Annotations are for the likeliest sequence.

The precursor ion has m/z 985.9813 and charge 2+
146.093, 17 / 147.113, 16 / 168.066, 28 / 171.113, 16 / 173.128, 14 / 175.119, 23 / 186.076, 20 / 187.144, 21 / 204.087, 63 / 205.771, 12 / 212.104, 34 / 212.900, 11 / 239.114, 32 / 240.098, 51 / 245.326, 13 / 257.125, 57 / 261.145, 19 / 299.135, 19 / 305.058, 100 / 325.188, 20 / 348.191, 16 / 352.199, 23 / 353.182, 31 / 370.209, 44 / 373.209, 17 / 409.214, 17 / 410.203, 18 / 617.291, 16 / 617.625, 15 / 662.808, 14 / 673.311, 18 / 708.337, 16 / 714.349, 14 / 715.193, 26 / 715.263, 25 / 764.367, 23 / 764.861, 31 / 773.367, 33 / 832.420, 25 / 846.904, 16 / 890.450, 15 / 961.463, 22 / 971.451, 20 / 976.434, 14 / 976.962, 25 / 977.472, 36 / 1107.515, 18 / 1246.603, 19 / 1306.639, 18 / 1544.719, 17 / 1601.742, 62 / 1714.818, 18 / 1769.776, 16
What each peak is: 171.113 = int(LG) | 212.104 = int(PN) | 239.114 = b2-18 | 240.098 = b2-17 | 257.125 = b2 | 261.145 = y2 | 299.135 = int(PNS) | 348.191 = int(LSF) | 352.199 = b3-18 | 353.182 = b3-17 | 370.209 = b3 | 410.203 = b4-17 | 673.311 = b13-18^2+ | 708.337 = b7-17 | 764.367 = b8-18 | 773.367 = b15-18^2+ | 832.420 = y7 | 846.904 = b16-18^2+ | 961.463 = y8 | 976.962 = precursor-18^2+ | 977.472 = precursor-17^2+ | 1246.603 = y11 | 1544.719 = y14 | 1601.742 = y15 | 1714.818 = y16
Potential peptides: {"QQLGPNSGEVESHLSFLE": "90%"}
Modifications: none
Formula: C85H131N23O31
Calculated monoisotopic mass: 1969.9381 Da
Backbone bonds with an ion: 7 of 17
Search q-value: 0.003
Observed mass: 1969.948 Da
Residues whose order the peaks leave open: P5-S7, G8-V10, S12-F16, L17-E18

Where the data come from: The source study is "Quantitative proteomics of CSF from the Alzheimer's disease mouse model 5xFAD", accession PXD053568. The sample originates from Mus musculus. Peptides were generated by digestion with trypsin. Spectra were recorded on Q Exactive HF using HCD fragmentation.